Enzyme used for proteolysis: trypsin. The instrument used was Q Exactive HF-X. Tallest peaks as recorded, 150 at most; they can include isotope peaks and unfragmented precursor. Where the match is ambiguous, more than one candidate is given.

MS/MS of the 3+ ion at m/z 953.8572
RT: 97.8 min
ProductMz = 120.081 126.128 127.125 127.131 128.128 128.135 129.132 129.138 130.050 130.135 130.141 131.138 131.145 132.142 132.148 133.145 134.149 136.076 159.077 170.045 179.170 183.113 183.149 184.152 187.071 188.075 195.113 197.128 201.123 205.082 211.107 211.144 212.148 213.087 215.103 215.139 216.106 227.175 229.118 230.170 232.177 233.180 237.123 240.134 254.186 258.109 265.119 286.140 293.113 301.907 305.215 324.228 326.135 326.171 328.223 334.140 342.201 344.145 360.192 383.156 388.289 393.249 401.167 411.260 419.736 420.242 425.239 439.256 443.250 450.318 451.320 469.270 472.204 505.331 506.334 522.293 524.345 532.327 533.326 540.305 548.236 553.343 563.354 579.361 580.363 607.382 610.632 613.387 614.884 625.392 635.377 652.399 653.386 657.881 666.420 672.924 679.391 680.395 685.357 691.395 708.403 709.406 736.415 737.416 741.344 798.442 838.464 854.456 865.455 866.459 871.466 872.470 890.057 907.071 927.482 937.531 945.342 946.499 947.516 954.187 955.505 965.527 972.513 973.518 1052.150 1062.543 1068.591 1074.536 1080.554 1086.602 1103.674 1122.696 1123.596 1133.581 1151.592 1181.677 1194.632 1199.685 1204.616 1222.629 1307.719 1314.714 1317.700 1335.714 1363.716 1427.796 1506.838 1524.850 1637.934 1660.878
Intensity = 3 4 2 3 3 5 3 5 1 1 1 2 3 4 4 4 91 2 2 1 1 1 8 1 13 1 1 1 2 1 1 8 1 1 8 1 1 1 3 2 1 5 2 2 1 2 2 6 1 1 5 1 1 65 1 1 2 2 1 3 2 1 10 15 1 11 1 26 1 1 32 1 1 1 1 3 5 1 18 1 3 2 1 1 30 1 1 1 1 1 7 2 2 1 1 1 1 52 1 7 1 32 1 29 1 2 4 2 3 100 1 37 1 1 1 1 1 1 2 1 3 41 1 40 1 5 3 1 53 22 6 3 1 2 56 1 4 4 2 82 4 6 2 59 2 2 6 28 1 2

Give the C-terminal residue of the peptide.
Residue: lysine (K).

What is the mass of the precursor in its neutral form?
In daltons, 2858.550, from (m/z − 1.00728) × 3.

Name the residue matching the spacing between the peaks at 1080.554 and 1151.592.
The gap amounts to 71.038; the matching residue is alanine (A) at residue mass 71.037.

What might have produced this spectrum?
[TMTpro]-DLFGEVDAALPLDILTYEEK[TMTpro]
Confidence: very high
Competing matches: nothing close

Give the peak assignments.
b5 866.459
reporter 134.149
b9 1222.629
internal PLD 326.171
b10 1335.714
b8 1151.592
b7 1080.554
b3 680.395
b6 965.527
y5 973.518
y4 872.470
y3 709.406
y1 451.320
y2 580.363
b4 737.416
y10 1524.850
internal LPLD 439.256
y6 1086.602
b2 533.326
internal GE 187.071
b1 420.242
internal GEVD 401.167
internal VD 215.103
internal LP-CO 183.149
internal LP 211.144
y3-H2O 691.395
internal GEV 286.140
y8 1314.714
y10-H2O 1506.838
reporter 129.138
reporter 128.135
tag ion 305.215
b7-H2O 1062.543
reporter 133.145
a5 838.464
y7 1199.685
a10 1307.719
reporter 126.128
reporter 132.142
reporter 132.148
a9 1194.632
y6-H2O 1068.591
y5-H2O 955.505
reporter 129.132
reporter 128.128
reporter 131.145
Imm-F 120.081
reporter 127.131
internal EV 229.118
b8-H2O 1133.581
b9-H2O 1204.616
b13 1660.878
b10-H2O 1317.700
reporter 127.125
internal PLDILT 653.386
y9 1427.796
reporter 131.138
internal TY-CO 237.123
internal TY 265.119
internal DAA 258.109
b6-H2O 947.516
internal GE-CO 159.077
a3 652.399
y4-H2O 854.456
Imm-Y 136.076
internal LDI 342.201
internal EVD 344.145
internal EV-CO 201.123
a2 505.331
reporter 130.141
y11 1637.934
internal LT 215.139
internal FGE 334.140
a8 1123.596
internal EVD-H2O 326.135
reporter 130.135
internal YE 293.113
internal DILT 443.250
y7-H2O 1181.677
internal LPL 324.228
a6 937.531
internal LP-CO M+1 184.152
internal ILT 328.223
internal EV-H2O 211.107
internal VD M+1 216.106
internal IL 227.175
internal GE M+1 188.075
internal LT-H2O 197.128
internal LP M+1 212.148

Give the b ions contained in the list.
b1, b2, b3, b4, b5, b6, b7, b8, b9, b10 and b13.

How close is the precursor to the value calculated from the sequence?
Calculated m/z: 953.8556; error: +1.7 ppm.

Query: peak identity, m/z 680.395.
That's b3 at m/z 680.395, in other words the first 3 residues (DLF), charge 1+.

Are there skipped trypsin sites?
Count: 0.